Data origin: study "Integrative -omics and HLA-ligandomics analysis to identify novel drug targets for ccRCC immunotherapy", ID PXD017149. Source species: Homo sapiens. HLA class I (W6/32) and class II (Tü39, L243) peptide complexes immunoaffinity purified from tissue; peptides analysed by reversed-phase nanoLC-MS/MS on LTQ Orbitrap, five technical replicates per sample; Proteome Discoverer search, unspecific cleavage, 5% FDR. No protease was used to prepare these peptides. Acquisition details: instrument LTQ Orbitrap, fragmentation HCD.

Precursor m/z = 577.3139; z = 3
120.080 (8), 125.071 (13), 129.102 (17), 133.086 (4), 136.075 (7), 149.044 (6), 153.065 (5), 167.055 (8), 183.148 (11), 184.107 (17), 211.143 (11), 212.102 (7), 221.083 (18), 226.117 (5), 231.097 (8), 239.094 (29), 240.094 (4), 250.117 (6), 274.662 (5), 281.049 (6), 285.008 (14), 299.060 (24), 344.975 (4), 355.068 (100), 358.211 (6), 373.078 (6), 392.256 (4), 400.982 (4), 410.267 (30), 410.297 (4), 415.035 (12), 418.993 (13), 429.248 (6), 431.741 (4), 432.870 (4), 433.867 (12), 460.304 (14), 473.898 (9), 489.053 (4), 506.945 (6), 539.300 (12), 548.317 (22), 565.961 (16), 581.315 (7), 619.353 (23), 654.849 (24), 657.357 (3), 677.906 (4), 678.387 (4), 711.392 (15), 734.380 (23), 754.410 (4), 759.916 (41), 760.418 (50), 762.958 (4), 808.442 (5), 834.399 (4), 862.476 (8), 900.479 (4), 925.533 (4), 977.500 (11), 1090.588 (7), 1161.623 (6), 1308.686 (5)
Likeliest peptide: NPPLFALDKDAPLRY
Assignment confidence: almost certain, 99%
Mods: none
Theoretical neutral mass: 1728.9199 Da
Explained intensity: 42%
Bonds covered: 11 of 14
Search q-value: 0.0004
From protein: Calsyntenin-3 (CLSTN3, Q9BQT9)
Location: 47-61
Species: Homo sapiens
Marked peaks: 548.317 = y4 | 274.662 = y4++ | 619.353 = y5 | 734.380 = y6 | 862.476 = y7 | 431.741 = y7++ | 977.500 = y8 | 1090.588 = y9 | 1161.623 = y10 | 581.315 = y10++ | 1308.686 = y11 | 654.849 = y11++ | 711.392 = y12++ | 759.916 = y13++ | 506.945 = y13+++ | 808.442 = y14++ | 539.300 = y14+++ | 212.102 = b2 | 184.107 = a2 | 358.211 = int(PLF) | 429.248 = int(PLFA) | 657.357 = int(PLFALD) | 120.080 = imm F | 136.075 = imm Y | 760.418 = y13++ M+1